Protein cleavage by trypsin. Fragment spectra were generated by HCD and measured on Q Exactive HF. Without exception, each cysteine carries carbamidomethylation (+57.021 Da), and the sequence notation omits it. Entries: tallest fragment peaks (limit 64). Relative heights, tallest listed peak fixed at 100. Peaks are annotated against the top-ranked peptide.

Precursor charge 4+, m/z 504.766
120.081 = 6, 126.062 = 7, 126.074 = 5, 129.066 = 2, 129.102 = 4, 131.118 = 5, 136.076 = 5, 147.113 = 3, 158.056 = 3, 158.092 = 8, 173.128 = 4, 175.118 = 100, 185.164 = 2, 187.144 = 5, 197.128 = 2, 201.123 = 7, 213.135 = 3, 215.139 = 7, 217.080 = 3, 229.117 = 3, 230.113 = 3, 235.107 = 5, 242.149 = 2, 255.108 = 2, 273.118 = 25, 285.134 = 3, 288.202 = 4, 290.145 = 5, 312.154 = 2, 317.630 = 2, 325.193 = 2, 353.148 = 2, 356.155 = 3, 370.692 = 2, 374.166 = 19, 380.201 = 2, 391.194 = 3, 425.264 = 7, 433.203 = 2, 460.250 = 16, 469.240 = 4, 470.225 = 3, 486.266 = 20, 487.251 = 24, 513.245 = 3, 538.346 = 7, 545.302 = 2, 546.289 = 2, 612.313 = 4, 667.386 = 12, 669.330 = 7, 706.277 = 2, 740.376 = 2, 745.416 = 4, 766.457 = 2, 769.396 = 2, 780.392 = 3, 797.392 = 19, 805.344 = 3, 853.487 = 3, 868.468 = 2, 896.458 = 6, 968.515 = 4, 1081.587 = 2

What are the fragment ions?
158.092 -> y1-NH3+, 175.118 -> y1+, 213.135 -> y3++, 242.149 -> b2+, 288.202 -> y2+, 325.193 -> y5-H2O++, 425.264 -> y3+, 538.346 -> y4+, 667.386 -> y5+, 766.457 -> y6+, 853.487 -> y7+, 968.515 -> y8+, 1081.587 -> y9+

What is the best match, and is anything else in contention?
LQEQEHAVLDSVELHLR, very strong

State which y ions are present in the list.
y1, y2, y3, y4, y5, y6, y7, y8 and y9.

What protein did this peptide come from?
Sentrin-specific protease 1 (Senp1, P59110), residues 371 to 387.